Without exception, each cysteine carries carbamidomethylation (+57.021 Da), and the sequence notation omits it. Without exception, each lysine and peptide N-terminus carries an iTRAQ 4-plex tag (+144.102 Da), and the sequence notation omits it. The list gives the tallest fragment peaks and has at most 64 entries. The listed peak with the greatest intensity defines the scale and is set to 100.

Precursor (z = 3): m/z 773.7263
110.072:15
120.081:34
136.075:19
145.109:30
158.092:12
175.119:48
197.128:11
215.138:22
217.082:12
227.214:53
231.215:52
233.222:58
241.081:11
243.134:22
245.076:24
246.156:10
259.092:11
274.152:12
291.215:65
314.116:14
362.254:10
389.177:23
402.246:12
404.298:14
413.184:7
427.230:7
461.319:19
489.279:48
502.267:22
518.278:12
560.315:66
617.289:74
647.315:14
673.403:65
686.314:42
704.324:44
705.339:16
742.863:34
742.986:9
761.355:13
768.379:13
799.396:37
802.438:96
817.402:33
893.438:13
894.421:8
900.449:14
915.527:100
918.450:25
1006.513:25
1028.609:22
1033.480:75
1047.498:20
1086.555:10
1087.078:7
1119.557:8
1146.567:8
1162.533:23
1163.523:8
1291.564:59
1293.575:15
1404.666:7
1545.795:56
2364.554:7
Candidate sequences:
1. EDLDSLTDEEIIELASNLR [99%]
Modified residues: only the fixed ones
Precursor error: -1.7 ppm
Intensity explained: 62%
Bonds covered: 17 of 18
Species: Neisseria gonorrhoeae
Residues whose order the peaks leave open: N17-L18
Assignments: whole tag at 145.109, y1-NH3 at 158.092, y1 at 175.119, int(LT-H2O) at 197.128, int(LT) at 215.138, int(TD) at 217.082, int(EE-H2O) at 241.081, int(EI) at 243.134, int(DE) at 245.076, a1 at 246.156, int(EE) at 259.092, b1 at 274.152, b2 at 389.177, y3 at 402.246, y4 at 489.279, b3 at 502.267, y5 at 560.315, b4 at 617.289, y6 at 673.403, b5-H2O at 686.314, b5 at 704.324, b6-H2O at 799.396, y7 at 802.438, b6 at 817.402, b7-H2O at 900.449, y8 at 915.527, b7 at 918.450, y9 at 1028.609, b8 at 1033.480, b9 at 1162.533, b10 at 1291.564, b11 at 1404.666

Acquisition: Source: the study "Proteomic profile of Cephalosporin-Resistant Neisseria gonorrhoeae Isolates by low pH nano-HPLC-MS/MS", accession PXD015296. Source organism: Neisseria gonorrhoeae. For digestion, trypsin was used. Tandem mass spectra were obtained on Q Exactive.